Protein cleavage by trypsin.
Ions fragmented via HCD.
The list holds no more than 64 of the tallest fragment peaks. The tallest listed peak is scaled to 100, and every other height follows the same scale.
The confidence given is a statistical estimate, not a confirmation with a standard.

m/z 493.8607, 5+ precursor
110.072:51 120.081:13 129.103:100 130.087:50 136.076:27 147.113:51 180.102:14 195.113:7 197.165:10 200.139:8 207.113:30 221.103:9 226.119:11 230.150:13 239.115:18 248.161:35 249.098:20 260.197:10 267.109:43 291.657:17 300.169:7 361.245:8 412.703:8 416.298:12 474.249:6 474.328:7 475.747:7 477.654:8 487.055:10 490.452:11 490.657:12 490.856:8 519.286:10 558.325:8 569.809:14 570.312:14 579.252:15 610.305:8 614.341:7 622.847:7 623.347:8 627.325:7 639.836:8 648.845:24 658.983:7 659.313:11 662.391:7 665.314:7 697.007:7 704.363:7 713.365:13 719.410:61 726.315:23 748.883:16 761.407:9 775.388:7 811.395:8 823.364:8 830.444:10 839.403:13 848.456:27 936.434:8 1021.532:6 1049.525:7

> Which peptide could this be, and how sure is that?
KLM(ox)THVDKAEGTTYRDELLTK
Assignment confidence: almost certain
Close rivals: nothing close

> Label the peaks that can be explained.
110.072 immonium H, 129.103 y1-H2O+, 130.087 y1-NH3+, 136.076 immonium Y, 147.113 y1+, 195.113 b3++, 230.150 y2-H2O+, 248.161 y2+, 361.245 y3+, 412.703 b7-NH3++, 474.328 y4+, 490.452 precursor-NH3^5, 519.286 y8++, 569.809 y9++, 570.312 y9++ isotope, 610.305 b5-NH3+, 627.325 b5+, 639.836 y11-H2O++, 648.845 y11++, 704.363 y12-H2O++, 713.365 y12++, 748.883 y13++

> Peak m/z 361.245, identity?
m/z 361.245 is due to y3+, that is, the last 3 residues (LTK), charge 1+.

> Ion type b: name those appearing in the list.
b3 and b5.